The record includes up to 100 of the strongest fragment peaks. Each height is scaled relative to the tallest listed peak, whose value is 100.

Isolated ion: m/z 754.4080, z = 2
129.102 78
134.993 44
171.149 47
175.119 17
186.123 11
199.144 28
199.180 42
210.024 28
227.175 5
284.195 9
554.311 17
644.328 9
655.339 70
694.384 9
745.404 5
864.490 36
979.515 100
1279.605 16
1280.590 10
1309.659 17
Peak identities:
y1 +R 175.12
y6 694.38
y8 +GL 864.49
y9 +N(deam) 979.52
y10^2+ +K 554.31
y12 +SD 1309.66
y12^2+ 655.34
b2 +VV 199.14
b6 644.33
a2 171.15
precursor-H2O^2+ 745.40
Proposed sequence: VVSDKN(deam)GLALTFSR
Estimated probability: 90%
Competing matches: n/a
Formula: C66H110N18O22 | Mass error: -1.8 ppm | Intensity explained: 59% | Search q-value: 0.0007 | Protein match: 3-deoxy-manno-octulosonate cytidylyltransferase (kdsB, Q88LM7) | Location: 147-160 | Species: Pseudomonas putida | Neutral mass: 1506.801 Da | Residues the ladder does not order: S3-D4, G7-L8, A9-S13

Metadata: The biological material was derived from Pseudomonas putida KT2440. Sample details: strain: PaW85 (KT2440 isogenic); material: whole cells; genotype: truA deletion; medium: M9 glucose + casamino acids; time: mid-log phase. Protein cleavage by trypsin. Measurements were performed with LTQ Orbitrap XL as the instrument.